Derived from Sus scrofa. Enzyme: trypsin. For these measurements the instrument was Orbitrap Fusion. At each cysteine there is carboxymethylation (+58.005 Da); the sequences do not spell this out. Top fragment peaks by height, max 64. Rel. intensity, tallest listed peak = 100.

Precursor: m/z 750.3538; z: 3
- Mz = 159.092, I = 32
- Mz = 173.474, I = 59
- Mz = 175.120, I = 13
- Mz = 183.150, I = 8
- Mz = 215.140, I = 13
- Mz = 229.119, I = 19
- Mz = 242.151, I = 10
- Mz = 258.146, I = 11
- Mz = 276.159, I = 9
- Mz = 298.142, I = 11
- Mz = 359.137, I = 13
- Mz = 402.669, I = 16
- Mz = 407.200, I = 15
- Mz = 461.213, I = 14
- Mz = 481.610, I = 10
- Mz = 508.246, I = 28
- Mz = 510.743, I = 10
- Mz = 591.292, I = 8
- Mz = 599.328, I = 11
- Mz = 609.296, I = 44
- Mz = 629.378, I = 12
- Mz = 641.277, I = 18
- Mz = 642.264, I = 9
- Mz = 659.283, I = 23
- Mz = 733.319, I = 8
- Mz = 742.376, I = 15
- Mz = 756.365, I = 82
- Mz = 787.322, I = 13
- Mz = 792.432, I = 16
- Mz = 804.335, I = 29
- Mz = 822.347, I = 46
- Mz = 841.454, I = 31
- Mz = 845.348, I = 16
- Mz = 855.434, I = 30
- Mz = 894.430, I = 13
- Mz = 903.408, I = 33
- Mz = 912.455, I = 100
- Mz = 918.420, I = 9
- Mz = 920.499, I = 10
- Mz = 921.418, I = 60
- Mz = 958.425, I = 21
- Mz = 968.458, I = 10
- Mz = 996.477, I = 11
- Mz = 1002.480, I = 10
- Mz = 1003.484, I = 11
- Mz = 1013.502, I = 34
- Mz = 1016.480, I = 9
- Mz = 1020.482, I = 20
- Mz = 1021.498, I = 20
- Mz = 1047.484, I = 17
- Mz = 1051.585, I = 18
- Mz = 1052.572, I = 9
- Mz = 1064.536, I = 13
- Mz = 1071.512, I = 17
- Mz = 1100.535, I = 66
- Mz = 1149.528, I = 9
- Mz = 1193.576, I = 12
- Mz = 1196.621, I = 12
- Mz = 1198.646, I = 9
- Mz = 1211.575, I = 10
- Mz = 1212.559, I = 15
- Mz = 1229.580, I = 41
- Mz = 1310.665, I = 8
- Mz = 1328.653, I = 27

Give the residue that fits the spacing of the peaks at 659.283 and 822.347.
Observed 163.064, residue mass 163.063, matched to tyrosine (Y).

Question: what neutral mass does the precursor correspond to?
Neutral mass: 2248.040 Da; formula: (m/z − 1.00728) × 3.

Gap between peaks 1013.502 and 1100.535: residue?
The gap is 87.033, which matches serine (S), residue mass 87.032.

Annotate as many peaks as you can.
276.159 y2 +EK; 407.200 y3 +M; 508.246 y4 +T; 609.296 y5 +T; 756.365 y6 +F; 855.434 y7 +V; 912.455 y8 +G; 1013.502 y9 +T; 1100.535 y10 +S; 1229.580 y11 +E; 1328.653 y12 +V; 1003.484 y19 2+; 359.137 b3 +WGD; 659.283 b7; 822.347 b8 +Y; 921.418 b9 +V; 1020.482 b10 +V; 1149.528 b11 +E; 258.146 y2-H2O; 996.477 y9-NH3; 1211.575 y11-H2O; 1212.559 y11-NH3; 641.277 b7-H2O; 804.335 b8-H2O; 903.408 b9-H2O; 1002.480 b10-H2O; 229.119 int. VE; 159.092 Imm-W

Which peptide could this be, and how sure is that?
  WGDAGATYVVESTGVFTTMEK (prob. 98%)

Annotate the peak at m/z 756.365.
That peak, m/z 756.365, is y6: the last 6 residues (FTTMEK), charge 1+.

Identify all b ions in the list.
b3, b7, b8, b9, b10 and b11.

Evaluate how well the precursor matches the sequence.
The expected m/z is 750.3525, making the error +1.7 ppm.

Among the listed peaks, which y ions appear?
y2, y3, y4, y5, y6, y7, y8, y9, y10, y11, y12 and y19.